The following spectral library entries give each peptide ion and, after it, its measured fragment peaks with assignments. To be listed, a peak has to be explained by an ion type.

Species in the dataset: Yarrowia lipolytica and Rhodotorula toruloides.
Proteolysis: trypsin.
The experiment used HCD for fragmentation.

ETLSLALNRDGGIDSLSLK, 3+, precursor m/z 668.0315
129.102 | 32 y1-H2O+
147.112 | 43 y1+
173.127 | 54 LS-CO internal
183.112 | 19 LS-H2O internal
187.144 | 15 TL-CO internal
201.123 | 50 LS internal
203.102 | 46 a2+
213.086 | 88 b2-H2O+
215.138 | 25 TL internal
231.097 | 66 b2+
260.196 | 32 y2+
326.170 | 73 b3-H2O+
347.227 | 26 y3+
413.203 | 131 b4-H2O+
526.286 | 38 b5-H2O+
547.347 | 50 y5+
580.816 | 31 y11++
597.324 | 44 b6-H2O+
637.839 | 169 y12++
662.364 | 19 y6+
694.380 | 438 y13++
721.383 | 26 y14-NH3++
729.899 | 1000 y14++
786.440 | 426 y15++
820.954 | 53 y16-H2O++
829.955 | 732 y16++
886.497 | 343 y17++
889.495 | 98 y9+
1004.520 | 51 y10+
How sure: confident, 99%

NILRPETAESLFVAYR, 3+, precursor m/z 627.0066
120.080 | 126 imm F
173.128 | 51 SL-CO internal
175.119 | 50 y1+
183.112 | 42 SL-H2O internal
200.139 | 476 a2+
201.123 | 23 SL internal
228.134 | 133 b2+
233.166 | 35 LF-CO internal
261.159 | 20 LF internal
321.157 | 21 y2-NH3+
328.182 | 40 y5++
338.183 | 90 y2+
409.220 | 287 y3+
439.248 | 29 b8-H2O++
439.743 | 20 b8-NH3++
448.255 | 46 b8++
497.320 | 56 b4+
508.288 | 430 y4+
512.775 | 89 b9++
547.286 | 180 b10-H2O++
556.291 | 133 b10++
603.828 | 77 b11-H2O++
612.831 | 26 b11++
621.007 | 25 precursor-H2O+++
655.356 | 951 y5+
686.372 | 33 b12++
723.413 | 40 b6+
768.439 | 180 y6+
769.903 | 63 y13++
806.451 | 20 b7-H2O+
817.440 | 118 y14-H2O++
824.463 | 71 b7+
826.444 | 1000 y14++
855.472 | 304 y7+
882.987 | 34 y15++
895.497 | 155 b8+
966.509 | 20 y8-H2O+
984.513 | 109 y8+
1024.540 | 162 b9+
1055.550 | 20 y9+
1093.561 | 253 b10-H2O+
1111.571 | 269 b10+
1207.632 | 23 b11-NH3+
1224.656 | 162 b11+
1371.736 | 30 b12+
1382.696 | 24 y12+
How sure: confident, 99%

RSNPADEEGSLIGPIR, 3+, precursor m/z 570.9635
175.118 | 106 y1+
201.123 | 41 SL internal
245.075 | 63 DE internal
284.123 | 32 PAD internal
358.183 | 257 b3+
385.256 | 193 y3+
385.675 | 51 b7++
425.251 | 79 y4-NH3+
442.277 | 1000 y4+
450.193 | 52 b8++
478.705 | 67 b9++
498.278 | 35 a5+
513.218 | 96 b10-H2O++
522.228 | 70 b10++
526.273 | 246 b5+
555.362 | 890 y5+
641.300 | 346 b6+
668.446 | 170 y6+
755.473 | 90 y7+
770.342 | 297 b7+
812.496 | 304 y8+
899.389 | 111 b8+
923.539 | 34 y9-H2O+
956.407 | 139 b9+
1025.427 | 490 b10-H2O+
1043.439 | 334 b10+
1138.506 | 59 b11-H2O+
1156.522 | 327 b11+
1185.609 | 66 y11+
How sure: confident, 99%

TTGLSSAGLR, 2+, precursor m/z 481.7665
129.065 | 33 AG internal
159.076 | 39 TG internal
175.107 | 271 a2+
185.091 | 55 b2-H2O+
203.102 | 218 b2+
242.112 | 156 b3-H2O+
260.123 | 81 b3+
272.161 | 24 TGL internal
371.714 | 18 y8-H2O++
373.207 | 27 b4+
416.262 | 58 y4+
422.236 | 27 y9-H2O++
431.243 | 24 y9++
472.758 | 75 precursor-H2O++
503.293 | 172 y5+
590.325 | 607 y6+
703.404 | 139 y7+
742.420 | 22 y8-H2O+
760.430 | 1000 y8+
861.474 | 60 y9+
How sure: confident, 99%